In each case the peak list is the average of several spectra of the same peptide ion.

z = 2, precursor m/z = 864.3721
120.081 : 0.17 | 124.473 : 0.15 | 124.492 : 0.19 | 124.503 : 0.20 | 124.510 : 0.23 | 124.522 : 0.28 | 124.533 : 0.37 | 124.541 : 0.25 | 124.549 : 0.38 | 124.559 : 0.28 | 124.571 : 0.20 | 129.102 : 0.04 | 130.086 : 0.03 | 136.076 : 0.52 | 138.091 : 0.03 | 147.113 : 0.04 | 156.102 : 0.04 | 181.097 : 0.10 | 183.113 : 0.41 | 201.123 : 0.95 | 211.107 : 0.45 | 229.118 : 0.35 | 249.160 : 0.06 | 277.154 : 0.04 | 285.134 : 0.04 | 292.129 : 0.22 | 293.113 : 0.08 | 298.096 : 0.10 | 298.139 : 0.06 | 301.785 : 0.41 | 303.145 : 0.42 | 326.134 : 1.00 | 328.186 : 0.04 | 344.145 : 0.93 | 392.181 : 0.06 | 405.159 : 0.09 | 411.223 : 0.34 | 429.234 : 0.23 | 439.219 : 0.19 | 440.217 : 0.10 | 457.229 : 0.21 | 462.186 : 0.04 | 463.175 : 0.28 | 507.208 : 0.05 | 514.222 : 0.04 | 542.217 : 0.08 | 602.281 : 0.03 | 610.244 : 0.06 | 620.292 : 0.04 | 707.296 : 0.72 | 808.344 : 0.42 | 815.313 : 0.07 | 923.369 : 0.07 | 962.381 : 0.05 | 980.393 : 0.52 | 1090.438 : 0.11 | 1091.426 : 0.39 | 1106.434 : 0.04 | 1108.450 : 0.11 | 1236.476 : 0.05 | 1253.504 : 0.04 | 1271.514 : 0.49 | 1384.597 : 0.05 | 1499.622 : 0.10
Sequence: EVDIYQGDTPFC[+57.0215]HF [0.99]
Modifications: carbamidomethylation on C12
Molecular formula: C78H106N18O25S
Protein: Probable protein adenylyltransferase Fic (fic, P20605)
Location: 79-92
Protein's organism: Escherichia coli
Residues whose order the peaks leave open: E1-V2, H13-F14
Interpreted peaks:
120.081	immonium F
136.076	immonium Y
201.123	a2
211.107	b2-H2O
229.118	b2
249.160	internal-IY-CO
277.154	internal-IY
285.134	y2-H2O
292.129	internal-YQ
298.096	internal-C[+57.0215]H
303.145	y2
326.134	b3-H2O
328.186	internal-VDI
344.145	b3
392.181	internal-DIY
405.159	internal-PFC[+57.0215]
429.234	a4
439.219	b4-H2O
440.217	b4-H2O 13C
457.229	b4
462.186	y7²⁺
463.175	y3
542.217	internal-PFC[+57.0215]H
602.281	b5-H2O
610.244	y4
620.292	b5
707.296	y5
808.344	y6
923.369	y7
962.381	y8-H2O
980.393	y8
1090.438	y9-H2O
1091.426	y9-NH3
1108.450	y9
1253.504	y10-H2O
1271.514	y10
1384.597	y11
1499.622	y12

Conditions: Material from Escherichia coli was analysed. Fragment ions were generated by HCD.